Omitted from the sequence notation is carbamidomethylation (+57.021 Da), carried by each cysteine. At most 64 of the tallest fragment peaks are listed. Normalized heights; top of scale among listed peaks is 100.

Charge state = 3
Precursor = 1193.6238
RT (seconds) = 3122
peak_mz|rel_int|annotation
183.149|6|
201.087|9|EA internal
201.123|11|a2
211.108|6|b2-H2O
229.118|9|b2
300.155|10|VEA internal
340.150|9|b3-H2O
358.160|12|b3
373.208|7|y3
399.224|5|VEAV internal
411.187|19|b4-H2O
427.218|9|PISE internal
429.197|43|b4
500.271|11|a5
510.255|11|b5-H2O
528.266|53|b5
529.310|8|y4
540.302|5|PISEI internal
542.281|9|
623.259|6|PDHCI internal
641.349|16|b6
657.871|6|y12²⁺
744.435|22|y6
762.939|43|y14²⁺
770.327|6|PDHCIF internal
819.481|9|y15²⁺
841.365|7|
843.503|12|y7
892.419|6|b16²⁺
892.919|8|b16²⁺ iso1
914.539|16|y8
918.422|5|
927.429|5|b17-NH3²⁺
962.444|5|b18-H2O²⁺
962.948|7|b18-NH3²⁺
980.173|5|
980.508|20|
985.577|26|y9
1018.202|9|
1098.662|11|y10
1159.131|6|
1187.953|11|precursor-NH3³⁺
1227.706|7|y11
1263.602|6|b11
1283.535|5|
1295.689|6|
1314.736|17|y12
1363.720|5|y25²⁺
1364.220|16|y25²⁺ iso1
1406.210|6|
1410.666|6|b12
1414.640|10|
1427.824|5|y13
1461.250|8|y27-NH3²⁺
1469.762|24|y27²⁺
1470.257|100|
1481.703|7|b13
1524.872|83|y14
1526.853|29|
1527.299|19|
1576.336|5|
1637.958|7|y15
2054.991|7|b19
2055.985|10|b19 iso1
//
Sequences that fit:
1. EVEAVIPDHCIFASNTSALPISEIAAVSKRPEK (near certain)
Modifications: only the fixed ones; Monoisotopic mass: 3577.8450 Da; Precursor error: +1.3 ppm; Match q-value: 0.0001; Protein: Trifunctional enzyme subunit alpha, mitochondrial (HADHA, P40939); Species: Homo sapiens; Observed mass: 3577.850 Da; Order taken from the database: E1-V2, P7-D8, H9-I11, S14-T16, S17-A18, S28-K29, P31-K33

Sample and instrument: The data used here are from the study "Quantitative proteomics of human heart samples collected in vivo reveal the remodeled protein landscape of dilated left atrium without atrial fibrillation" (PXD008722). The analysed material came from Homo sapiens. Sample details: material: right atrium biopsy; clinical group: mitral valve regurgitation; fraction: 5. The enzyme used for digestion was trypsin. For these measurements the instrument was Q Exactive and fragmentation was done by HCD.